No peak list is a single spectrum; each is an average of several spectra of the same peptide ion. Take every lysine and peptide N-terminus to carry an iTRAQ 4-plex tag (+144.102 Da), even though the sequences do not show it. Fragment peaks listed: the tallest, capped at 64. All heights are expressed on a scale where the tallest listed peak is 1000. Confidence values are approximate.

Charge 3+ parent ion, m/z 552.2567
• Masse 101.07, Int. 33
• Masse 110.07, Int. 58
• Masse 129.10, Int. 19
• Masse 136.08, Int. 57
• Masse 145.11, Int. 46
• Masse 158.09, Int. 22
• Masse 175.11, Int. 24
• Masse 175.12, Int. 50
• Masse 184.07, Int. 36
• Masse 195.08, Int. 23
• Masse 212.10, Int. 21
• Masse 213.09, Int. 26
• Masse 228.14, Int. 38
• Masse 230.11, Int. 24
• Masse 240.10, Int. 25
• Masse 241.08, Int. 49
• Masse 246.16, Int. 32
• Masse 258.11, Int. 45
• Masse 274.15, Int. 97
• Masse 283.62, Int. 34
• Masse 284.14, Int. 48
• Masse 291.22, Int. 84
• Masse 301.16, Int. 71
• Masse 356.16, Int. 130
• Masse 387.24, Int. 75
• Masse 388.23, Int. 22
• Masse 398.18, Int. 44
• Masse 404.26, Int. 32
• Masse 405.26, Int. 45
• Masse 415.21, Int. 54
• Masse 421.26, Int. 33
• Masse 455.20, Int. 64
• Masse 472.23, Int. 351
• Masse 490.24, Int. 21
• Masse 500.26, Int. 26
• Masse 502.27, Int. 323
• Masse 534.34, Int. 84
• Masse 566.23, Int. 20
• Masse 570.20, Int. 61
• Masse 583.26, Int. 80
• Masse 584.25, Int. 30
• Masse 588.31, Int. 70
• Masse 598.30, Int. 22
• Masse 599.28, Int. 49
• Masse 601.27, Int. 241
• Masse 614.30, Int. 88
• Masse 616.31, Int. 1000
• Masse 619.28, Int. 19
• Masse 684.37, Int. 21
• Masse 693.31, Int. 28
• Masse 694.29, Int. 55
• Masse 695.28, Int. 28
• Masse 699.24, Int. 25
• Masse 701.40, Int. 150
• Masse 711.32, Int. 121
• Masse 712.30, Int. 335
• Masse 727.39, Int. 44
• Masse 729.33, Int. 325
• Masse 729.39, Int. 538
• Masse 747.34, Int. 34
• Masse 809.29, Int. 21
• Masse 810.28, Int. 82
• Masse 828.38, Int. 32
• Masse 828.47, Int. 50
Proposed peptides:
  ELDNLVQEGNGS(ph)R (confident, 99%)
Modifications: phosphorylation on S12; Calculated mass: 1653.7481 Da; Species: Plasmodium falciparum
Peak labels: 101.07 imm Q, 145.11 cleaved tag, 158.09 y1-17, 175.12 y1, 228.14 int. NL, 230.11 int. QE-28, 240.10 int. QE-18, 246.16 a1, 258.11 int. QE, 274.15 b1, 301.16 y3-98, 387.24 b2, 388.23 b2 iso1, 415.21 y4-98, 472.23 y5-98, 502.27 b3, 570.20 y5, 588.31 a4, 598.30 b4-18, 599.28 b4-17, 601.27 y6-98, 616.31 b4, 699.24 y6, 701.40 a5, 729.33 y7-98, 729.39 b5, 809.29 y7-18, 810.28 y7-17

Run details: Organism: Plasmodium falciparum. Spectra were acquired by HCD fragmentation.